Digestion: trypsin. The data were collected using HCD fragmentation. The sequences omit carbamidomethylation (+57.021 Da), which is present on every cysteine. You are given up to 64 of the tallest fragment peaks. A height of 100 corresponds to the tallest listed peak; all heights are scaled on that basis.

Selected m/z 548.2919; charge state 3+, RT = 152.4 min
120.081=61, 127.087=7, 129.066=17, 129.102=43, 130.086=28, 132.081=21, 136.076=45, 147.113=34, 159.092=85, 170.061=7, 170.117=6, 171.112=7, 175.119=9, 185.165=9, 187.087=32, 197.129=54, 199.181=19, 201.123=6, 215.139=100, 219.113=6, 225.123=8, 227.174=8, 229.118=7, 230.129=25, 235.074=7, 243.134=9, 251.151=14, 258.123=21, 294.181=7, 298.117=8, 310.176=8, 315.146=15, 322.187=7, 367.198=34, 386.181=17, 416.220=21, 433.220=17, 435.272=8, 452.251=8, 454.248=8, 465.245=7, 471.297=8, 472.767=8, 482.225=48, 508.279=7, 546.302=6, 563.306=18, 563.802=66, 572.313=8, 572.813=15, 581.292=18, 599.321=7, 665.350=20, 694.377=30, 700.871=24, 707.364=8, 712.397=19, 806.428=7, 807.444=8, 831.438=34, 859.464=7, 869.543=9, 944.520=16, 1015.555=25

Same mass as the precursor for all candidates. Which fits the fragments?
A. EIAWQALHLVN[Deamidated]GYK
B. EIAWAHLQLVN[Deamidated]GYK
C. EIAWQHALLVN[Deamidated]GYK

EIAWQALHLVN[Deamidated]GYK, option A. Count of matched b and y ions: 16 for A, 10 for B and 12 for C.

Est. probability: 0.99
Assigned peaks: 129.102 y1-H2O | 130.086 y1-NH3 | 136.076 Imm-Y | 147.113 y1 | 159.092 Imm-W | 215.139 a2 | 225.123 b2-H2O | 230.129 AW-CO internal | 243.134 b2 | 251.151 LH internal | 258.123 AW internal | 310.176 y2 | 315.146 WQ internal | 322.187 ALH internal | 367.198 y3 | 386.181 AWQ internal | 416.220 y7 2+ | 435.272 ALHL internal | 465.245 HLVN[Deamidated] internal | 472.767 y8 2+ | 482.225 y4 | 508.279 y9 2+ | 563.802 y10-NH3 2+ | 572.313 y10 2+ | 572.813 b10-NH3 2+ | 581.292 y5 | 665.350 y11 2+ | 694.377 y6 | 700.871 y12 2+ | 831.438 y7 | 944.520 y8 | 1015.555 y9